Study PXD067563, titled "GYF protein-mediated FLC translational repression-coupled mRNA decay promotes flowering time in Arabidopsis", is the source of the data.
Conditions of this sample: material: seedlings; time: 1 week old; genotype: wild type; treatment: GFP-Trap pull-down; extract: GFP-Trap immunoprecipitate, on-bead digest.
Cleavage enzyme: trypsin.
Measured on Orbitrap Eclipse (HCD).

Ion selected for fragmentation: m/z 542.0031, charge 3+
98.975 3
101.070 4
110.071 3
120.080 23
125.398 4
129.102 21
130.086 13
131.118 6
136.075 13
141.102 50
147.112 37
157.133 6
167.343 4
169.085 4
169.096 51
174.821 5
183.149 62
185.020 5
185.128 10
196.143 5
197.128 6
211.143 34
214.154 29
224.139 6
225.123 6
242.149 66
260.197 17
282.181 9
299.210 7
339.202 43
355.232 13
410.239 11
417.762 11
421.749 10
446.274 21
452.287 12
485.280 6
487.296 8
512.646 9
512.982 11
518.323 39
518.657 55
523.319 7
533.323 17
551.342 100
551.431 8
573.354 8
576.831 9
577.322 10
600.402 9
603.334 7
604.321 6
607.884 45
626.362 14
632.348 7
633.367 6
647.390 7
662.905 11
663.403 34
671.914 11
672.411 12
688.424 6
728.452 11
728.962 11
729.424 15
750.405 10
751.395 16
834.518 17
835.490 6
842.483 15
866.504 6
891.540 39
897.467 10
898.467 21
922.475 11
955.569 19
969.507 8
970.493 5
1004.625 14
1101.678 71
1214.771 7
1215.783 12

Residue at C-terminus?
It is lysine (K).

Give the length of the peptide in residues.
The peptide is 15 residues long.

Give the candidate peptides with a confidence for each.
APLQLPIGPHQVLLK, confident

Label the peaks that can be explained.
Imm-Q at 101.070 | Imm-H at 110.071 | y1-H2O at 129.102 | y1-NH3 at 130.086 | a2 at 141.102 | y1 at 147.112 | b2 at 169.096 | internal-PL-CO at 183.149 | internal-PL at 211.143 | internal-LQ-CO at 214.154 | internal-LQ at 242.149 | y2 at 260.197 | b3 at 282.181 | internal-PLQ at 339.202 | internal-LQL at 355.232 | b4 at 410.239 | y7++ at 417.762 | y8++ at 446.274 | internal-PLQL at 452.287 | y14+++ at 518.323 | y14+++ iso1 at 518.657 | b5 at 523.319 | y10++ at 551.342 | b11++ at 576.831 | y5 at 600.402 | y11++ at 607.884 | b12++ at 626.362 | y12-NH3++ at 663.403 | y12++ at 671.914 | y12++ iso1 at 672.411 | y13++ at 728.452 | y7 at 834.518 | y8 at 891.540 | y9 at 1004.625 | y10 at 1101.678 | y11 at 1214.771